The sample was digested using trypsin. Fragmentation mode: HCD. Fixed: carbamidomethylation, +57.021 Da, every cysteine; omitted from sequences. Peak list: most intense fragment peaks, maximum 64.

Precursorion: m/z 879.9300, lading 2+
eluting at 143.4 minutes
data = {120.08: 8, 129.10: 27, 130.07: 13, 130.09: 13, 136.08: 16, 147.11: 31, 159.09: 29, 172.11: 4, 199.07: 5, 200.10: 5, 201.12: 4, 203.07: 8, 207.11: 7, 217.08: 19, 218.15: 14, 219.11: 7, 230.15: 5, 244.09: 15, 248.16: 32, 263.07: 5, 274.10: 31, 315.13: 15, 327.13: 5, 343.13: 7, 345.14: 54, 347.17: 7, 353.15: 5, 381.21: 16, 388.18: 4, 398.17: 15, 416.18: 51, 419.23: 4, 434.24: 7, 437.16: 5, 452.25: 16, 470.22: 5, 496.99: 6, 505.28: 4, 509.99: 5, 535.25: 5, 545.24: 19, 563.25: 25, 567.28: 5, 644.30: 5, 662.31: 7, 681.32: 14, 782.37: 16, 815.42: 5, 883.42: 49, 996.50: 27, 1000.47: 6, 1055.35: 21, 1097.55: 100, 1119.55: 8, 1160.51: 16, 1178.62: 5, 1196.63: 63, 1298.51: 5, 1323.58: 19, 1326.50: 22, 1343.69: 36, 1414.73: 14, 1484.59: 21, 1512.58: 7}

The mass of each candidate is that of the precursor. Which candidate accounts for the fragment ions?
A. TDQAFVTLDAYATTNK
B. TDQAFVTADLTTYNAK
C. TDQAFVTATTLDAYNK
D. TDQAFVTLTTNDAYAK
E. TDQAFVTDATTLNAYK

Answer: D
Matched b and y ions by option: 12 for A, 12 for B, 11 for C, 18 for D and 12 for E.

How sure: firm
Annotation: 1097.55: y10+, 1196.63: y11+, 345.14: b3+, 416.18: b4+, 883.42: y8+, 1343.69: y12+, 147.11: y1+, 996.50: y9+, 129.10: y1-H2O+, 563.25: b5+, 217.08: b2+, 545.24: b5-H2O+, 381.21: y3+, 782.37: y7+, 452.25: y4+, 136.08: immonium Y, 244.09: int DQ, 398.17: b4-H2O+, 315.13: int DQA, 681.32: y6+, 218.15: y2+, 1414.73: y13+, 130.09: y1-NH3+, 120.08: immonium F, 219.11: int AF, 347.17: int QAF, 662.31: b6+, 434.24: y4-H2O+, 200.10: int QA, 327.13: b3-H2O+, 644.30: b6-H2O+, 567.28: y5+, 535.25: a5+, 199.07: b2-H2O+, 1178.62: y11-H2O+, 388.18: a4+, 201.12: y2-NH3+, 172.11: int QA-CO, 419.23: int AFVT